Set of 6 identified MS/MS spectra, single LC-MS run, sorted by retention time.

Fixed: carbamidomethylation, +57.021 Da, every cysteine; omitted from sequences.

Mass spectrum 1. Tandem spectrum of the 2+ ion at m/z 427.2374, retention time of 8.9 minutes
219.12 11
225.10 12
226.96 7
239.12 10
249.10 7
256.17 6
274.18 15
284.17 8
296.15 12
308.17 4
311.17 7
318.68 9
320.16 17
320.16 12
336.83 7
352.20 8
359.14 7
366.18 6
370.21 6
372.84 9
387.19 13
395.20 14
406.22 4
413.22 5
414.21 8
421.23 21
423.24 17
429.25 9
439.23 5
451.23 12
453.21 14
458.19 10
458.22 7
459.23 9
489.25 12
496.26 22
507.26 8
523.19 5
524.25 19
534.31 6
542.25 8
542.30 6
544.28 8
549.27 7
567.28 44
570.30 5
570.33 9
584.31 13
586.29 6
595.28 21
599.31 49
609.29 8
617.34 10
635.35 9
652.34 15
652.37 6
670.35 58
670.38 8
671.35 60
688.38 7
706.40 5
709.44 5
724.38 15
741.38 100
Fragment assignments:
* 284.17 = y2
* 421.23 = y3
* 534.31 = y4
* 706.40 = y6
* 320.16 = b3
* 570.30 = b5
* 688.38 = y6-H2O
Top candidate: FATLHHK (prob. 0.90)

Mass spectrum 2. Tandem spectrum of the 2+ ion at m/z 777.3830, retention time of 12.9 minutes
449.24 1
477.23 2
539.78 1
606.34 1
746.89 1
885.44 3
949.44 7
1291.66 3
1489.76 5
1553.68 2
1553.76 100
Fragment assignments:
* 949.44 = y8
* 1291.66 = y11
* 477.23 = b4
* 449.24 = a4
* 1553.76 = p
Top candidate: FDTIKPSEEM[Oxidation]KGR (prob. 0.90)

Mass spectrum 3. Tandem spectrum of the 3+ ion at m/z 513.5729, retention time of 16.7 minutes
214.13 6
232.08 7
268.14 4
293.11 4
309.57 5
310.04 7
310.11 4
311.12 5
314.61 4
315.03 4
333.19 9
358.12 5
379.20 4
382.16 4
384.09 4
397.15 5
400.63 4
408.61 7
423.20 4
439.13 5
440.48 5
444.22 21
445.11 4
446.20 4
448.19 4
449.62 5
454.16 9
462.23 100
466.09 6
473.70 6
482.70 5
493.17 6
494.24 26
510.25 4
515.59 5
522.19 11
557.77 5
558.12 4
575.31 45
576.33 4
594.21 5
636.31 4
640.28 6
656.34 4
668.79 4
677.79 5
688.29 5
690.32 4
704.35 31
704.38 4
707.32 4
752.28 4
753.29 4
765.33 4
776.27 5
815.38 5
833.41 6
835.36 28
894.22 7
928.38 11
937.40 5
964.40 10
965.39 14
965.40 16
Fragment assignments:
* 333.19 = y3
* 462.23 = y4
* 575.31 = y5
* 704.35 = y6
* 833.41 = y7
* 677.79 = y12²⁺
* 379.20 = b4
* 494.24 = b5
* 835.36 = b8
* 964.40 = b9
* 482.70 = b9²⁺
* 444.22 = y4-H2O
* 815.38 = y7-H2O
* 640.28 = y11-H2O²⁺
* 668.79 = y12-H2O²⁺
* 473.70 = b9-H2O²⁺
* 423.20 = int(IGHD)
Top candidate: AIGHDPDEEIEASR (prob. 0.99)

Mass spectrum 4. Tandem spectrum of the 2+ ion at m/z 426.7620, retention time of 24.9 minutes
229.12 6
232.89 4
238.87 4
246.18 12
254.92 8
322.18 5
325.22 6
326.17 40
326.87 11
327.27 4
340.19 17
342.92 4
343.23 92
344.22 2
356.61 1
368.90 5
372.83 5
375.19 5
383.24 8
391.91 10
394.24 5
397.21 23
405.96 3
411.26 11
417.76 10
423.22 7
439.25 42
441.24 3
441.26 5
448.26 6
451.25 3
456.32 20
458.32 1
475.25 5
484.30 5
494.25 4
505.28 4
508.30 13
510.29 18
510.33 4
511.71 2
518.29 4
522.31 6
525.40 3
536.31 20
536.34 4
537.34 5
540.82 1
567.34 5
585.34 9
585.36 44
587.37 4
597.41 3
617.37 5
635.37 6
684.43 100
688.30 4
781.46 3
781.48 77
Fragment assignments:
* 246.18 = y2
* 343.23 = y3
* 456.32 = y4
* 585.36 = y5
* 684.43 = y6
* 781.48 = y7
* 397.21 = b4
* 510.29 = b5
* 325.22 = y3-H2O
* 567.34 = y5-H2O
* 417.76 = p-H2O²⁺
* 229.12 = int(VE)
* 326.17 = int(PVE)
* 536.31 = int(PVEIP)
Top candidate: APVEIPVK (prob. 0.99)

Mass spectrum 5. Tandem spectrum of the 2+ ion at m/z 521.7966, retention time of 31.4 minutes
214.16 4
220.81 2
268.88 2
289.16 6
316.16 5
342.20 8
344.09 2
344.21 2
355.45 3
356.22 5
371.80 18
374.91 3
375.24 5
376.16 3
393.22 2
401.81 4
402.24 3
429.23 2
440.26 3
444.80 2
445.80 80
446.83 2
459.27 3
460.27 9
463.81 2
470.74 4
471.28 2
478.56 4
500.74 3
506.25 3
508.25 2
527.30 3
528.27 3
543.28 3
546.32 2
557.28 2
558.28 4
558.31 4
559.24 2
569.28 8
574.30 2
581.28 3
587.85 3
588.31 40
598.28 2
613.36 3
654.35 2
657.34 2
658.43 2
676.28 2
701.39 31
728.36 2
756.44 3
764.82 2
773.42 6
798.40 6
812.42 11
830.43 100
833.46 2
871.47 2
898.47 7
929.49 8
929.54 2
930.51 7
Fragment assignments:
* 289.16 = y3
* 402.24 = y4
* 459.27 = y5
* 588.31 = y6
* 701.39 = y7
* 830.43 = y8
* 929.49 = y9
* 342.20 = b3
* 812.42 = y8-H2O
Top candidate: LVELEGLGGR (prob. 0.99)

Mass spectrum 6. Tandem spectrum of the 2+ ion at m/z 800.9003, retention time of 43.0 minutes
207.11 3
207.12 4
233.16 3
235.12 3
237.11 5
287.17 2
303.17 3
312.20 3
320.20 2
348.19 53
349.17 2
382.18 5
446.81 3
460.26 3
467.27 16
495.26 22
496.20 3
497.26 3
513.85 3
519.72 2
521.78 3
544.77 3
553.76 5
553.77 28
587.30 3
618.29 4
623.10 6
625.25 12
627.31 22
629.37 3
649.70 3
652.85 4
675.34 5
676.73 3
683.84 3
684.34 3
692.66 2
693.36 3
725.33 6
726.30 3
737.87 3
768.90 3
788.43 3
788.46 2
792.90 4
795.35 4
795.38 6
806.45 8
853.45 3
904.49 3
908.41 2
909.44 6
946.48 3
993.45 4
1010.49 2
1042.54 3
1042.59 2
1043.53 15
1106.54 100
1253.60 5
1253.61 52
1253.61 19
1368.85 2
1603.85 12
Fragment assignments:
* 349.17 = y3
* 496.20 = y4
* 625.25 = y5
* 795.35 = y7
* 1106.54 = y10
* 553.77 = y10²⁺
* 1253.61 = y11
* 627.31 = y11²⁺
* 683.84 = y12²⁺
* 348.19 = b3
* 495.26 = b4
* 693.36 = b6
* 806.45 = b7
* 1042.54 = y10-CH4SO
* 521.78 = y10-CH4SO²⁺
* 544.77 = y10-H2O²⁺
* 618.29 = y11-H2O²⁺
* 675.34 = b6-H2O
* 788.43 = b7-H2O
* 207.12 = a2
* 320.20 = a3
* 467.27 = a4
* 768.90 = p-CH4SO²⁺
* 684.34 = y12²⁺ iso1
Top candidate: YAIFPTLAVEM[Oxidation]SDK (prob. 0.99)

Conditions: Sample from Caulobacter vibrioides NA1000. Sample details: strain: NA1000; medium: PYE. The protein sample was treated with trypsin for digestion. The mass spectrometer was timsTOF Pro.